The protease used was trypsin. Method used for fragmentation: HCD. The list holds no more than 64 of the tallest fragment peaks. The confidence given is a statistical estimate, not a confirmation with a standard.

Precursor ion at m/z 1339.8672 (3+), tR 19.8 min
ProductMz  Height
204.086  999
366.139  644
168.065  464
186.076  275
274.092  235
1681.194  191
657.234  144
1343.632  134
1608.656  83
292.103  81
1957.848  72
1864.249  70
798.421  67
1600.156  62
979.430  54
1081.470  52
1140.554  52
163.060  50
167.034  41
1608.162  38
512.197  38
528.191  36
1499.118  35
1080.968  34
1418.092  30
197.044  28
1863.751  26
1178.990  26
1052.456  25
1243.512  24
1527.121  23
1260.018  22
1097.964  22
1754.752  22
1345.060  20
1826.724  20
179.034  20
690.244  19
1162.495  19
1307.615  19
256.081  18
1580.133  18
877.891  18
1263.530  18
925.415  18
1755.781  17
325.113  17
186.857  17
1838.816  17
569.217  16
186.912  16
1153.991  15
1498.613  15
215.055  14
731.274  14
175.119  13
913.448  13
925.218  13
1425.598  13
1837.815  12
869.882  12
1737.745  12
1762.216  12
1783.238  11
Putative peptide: GYYN[Glycan:HexNAc5Hex5Fuc1NeuAc1]QSEDGSHTLQR
Match confidence: good, 90%
Not ruled out: none
Precursor error: -0.0 ppm
Matched intensity: 71%
Bond coverage: 3 of 14
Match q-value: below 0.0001
Peak labels: 204.086: oxonium HexNAc, 366.139: oxonium HexHexNAc, 168.065: oxonium HexNAc-2H2O, 186.076: oxonium HexNAc-H2O, 274.092: oxonium NeuAc-H2O, 657.234: oxonium HexHexNAcNeuAc, 292.103: oxonium NeuAc, 1957.848: Y1, 798.421: y7, 979.430: Y1++, 1081.470: Y2++ isotope, 512.197: oxonium HexHexNAcFuc, 528.191: oxonium Hex2HexNAc, 1080.968: Y2++, 1052.456: Y1+Fuc++, 1754.752: Y0, 877.891: Y0++, 1153.991: Y2+Fuc++, 175.119: y1, 913.448: y8